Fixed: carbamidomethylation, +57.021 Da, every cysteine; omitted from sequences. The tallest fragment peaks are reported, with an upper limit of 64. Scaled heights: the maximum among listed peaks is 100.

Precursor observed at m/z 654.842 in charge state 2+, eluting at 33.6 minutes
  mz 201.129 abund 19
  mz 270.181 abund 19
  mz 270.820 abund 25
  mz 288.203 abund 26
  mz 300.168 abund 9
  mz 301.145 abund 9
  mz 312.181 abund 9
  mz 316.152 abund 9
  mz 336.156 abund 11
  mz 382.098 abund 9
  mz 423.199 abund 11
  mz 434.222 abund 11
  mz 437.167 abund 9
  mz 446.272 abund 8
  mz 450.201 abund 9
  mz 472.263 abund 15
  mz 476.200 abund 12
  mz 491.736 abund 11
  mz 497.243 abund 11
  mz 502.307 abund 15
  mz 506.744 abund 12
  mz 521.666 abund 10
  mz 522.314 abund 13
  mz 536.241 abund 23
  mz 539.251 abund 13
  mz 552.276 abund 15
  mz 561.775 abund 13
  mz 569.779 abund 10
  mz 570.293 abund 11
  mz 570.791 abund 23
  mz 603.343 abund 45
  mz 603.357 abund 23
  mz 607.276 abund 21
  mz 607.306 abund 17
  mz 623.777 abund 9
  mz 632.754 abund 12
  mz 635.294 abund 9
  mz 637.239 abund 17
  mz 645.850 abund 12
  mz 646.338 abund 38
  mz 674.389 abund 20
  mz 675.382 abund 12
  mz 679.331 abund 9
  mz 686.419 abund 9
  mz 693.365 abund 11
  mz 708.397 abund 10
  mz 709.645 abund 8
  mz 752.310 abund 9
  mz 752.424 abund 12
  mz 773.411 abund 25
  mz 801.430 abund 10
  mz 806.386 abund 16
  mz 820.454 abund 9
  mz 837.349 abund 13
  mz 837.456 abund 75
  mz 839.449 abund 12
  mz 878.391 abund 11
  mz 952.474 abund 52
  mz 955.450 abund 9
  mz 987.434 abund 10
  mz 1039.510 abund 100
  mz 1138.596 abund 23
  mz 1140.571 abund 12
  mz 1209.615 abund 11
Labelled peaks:
| m/z | ion |
|---|---|
| 1039.510 | y9 |
| 837.456 | y7 |
| 952.474 | y8 |
| 603.343 | y5 |
| 646.338 | precursor-NH3++ |
| 288.203 | y2 |
| 1138.596 | y10 |
| 674.389 | y6 |
| 270.181 | b3 |
| 607.306 | a6 |
| 502.307 | y4 |
| 645.850 | precursor-H2O++ |
| 1209.615 | y11 |
| 336.156 | int YAT |
| 316.152 | int TVD |
| 437.167 | int SDYA |
| 635.294 | b6 |
Interpretation: VAVSDYATVDLR
Probability: 0.99
Other possibilities: none
Molecular formula: C57H93N15O20 | Calculated mass: 1307.6721 Da | Backbone bonds with an ion: 9 of 11 | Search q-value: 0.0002 | Precursor neutral mass: 1307.669 Da | Cleavage: one end was not made by the enzyme | Residues the ladder does not order: V9-D10, L11-R12

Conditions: Sample source (organism): Caulobacter vibrioides NA1000. The sample: strain: NA1000; medium: PYE. The protease used was trypsin. Analysis was carried out on timsTOF Pro.